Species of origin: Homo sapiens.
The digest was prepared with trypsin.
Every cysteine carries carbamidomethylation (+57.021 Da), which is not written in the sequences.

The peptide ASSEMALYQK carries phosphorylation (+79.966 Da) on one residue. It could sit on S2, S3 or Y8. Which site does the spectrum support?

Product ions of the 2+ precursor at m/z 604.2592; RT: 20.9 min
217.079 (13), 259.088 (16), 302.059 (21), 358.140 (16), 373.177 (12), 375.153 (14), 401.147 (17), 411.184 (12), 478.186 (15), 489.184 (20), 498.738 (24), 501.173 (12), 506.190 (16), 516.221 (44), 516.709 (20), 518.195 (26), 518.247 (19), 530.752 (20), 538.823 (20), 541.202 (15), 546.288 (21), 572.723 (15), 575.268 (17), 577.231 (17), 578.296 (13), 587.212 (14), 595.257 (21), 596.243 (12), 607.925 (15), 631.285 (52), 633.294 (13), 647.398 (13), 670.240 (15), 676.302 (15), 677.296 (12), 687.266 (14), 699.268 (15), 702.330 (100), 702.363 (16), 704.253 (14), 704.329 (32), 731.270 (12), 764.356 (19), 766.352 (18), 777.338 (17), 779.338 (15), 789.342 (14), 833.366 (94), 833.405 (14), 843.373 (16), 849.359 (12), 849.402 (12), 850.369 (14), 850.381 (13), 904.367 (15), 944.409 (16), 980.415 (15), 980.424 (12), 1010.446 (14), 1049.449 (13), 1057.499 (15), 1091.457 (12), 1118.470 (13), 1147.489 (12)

The answer is Y8, corresponding to ASSEMALY[Phospho]QK. The modification must be on Y8, not on S3, to fit y4 at 631.285, y5 at 702.330 and y6 at 833.366. What is seen for y4 at 631.285, y5 at 702.330 and y6 at 833.366 fits Y8 and does not fit S2.

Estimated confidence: 0.99
Identified fragments: [(518.195, "y3"), (631.285, "y4"), (702.330, "y5"), (833.366, "y6"), (1049.449, "y8"), (375.153, "b4"), (506.190, "b5"), (577.231, "b6"), (501.173, "y3-NH3"), (944.409, "y7-H2O"), (516.221, "y8-H2O++"), (516.709, "y8-NH3++"), (1118.470, "y9-H2O"), (595.257, "parent-H2O++")]